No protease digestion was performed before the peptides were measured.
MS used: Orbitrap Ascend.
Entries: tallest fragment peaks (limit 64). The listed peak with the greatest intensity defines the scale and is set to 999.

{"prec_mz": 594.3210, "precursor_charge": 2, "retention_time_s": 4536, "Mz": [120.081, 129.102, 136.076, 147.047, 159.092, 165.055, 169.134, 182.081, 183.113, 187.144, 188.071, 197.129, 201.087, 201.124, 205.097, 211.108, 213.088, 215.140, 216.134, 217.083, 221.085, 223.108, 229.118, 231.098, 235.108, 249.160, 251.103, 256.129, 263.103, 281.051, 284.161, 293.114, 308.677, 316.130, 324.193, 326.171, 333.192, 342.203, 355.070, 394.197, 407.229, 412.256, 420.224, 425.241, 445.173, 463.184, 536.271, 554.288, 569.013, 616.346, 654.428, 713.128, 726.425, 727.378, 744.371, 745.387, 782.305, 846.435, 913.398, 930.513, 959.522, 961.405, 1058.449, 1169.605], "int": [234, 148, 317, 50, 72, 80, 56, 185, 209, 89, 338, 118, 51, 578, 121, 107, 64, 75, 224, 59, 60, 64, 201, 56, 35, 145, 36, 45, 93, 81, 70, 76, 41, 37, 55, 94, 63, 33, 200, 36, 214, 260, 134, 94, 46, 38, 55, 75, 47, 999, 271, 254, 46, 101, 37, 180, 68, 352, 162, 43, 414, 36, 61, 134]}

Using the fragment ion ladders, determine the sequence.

The uncharged mass of the precursor at m/z 594.3210 (2+) is 1186.627 Da.

y fragments, read from the C-terminus, starting with one water and one proton (19.018):
y1 205.097: +186.079 = W
y2 333.192: +128.095 = K
y3 420.224: +87.032 = S
y5 616.346: +196.122 = a gap that may be P + V (this step gives no order)
y6 745.387: +129.041 = E
y7 846.435: +101.048 = T
y8 959.522: +113.087 = L/I
Gap between the last y ion and the whole peptide (MH+): 228.11 = a gap that may be D + L/I, or E + V, or M + P (this step gives no order)

From a start of one proton (1.007), the b ions read from the N-terminal end:
b2 229.118: +228.111 = a gap that may be D + L/I, or E + V, or M + P (this step gives no order)
b3 342.203: +113.085 = L/I

These singly charged ions give only part of the sequence: {228.111}LTE{196.122}SKW. Any L could be I.

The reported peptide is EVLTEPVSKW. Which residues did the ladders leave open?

Gap 228.111 -> EV (228.111)
Gap 196.122 -> PV (196.121)
Total: 1186.623 Da calculated, 1186.627 Da from the precursor.

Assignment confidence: 99%
Peak assignments: 159.092 is immonium W | 169.134 is PV-CO internal | 187.144 is LT-CO internal | 197.129 is PV internal | 201.124 is a_2 | 205.097 is y_1 | 211.108 is b_2-H2O | 213.088 is TE-H2O internal | 215.140 is LT internal | 216.134 is SK internal | 229.118 is b_2 | 231.098 is TE internal | 284.161 is PVS internal | 308.677 is y_5++ | 324.193 is b_3-H2O | 326.171 is EPV internal | 333.192 is y_2 | 342.203 is b_3 | 412.256 is PVSK internal | 420.224 is y_3 | 425.241 is b_4-H2O | 554.288 is b_5-H2O | 616.346 is y_5 | 727.378 is y_6-H2O | 745.387 is y_6 | 846.435 is y_7 | 959.522 is y_8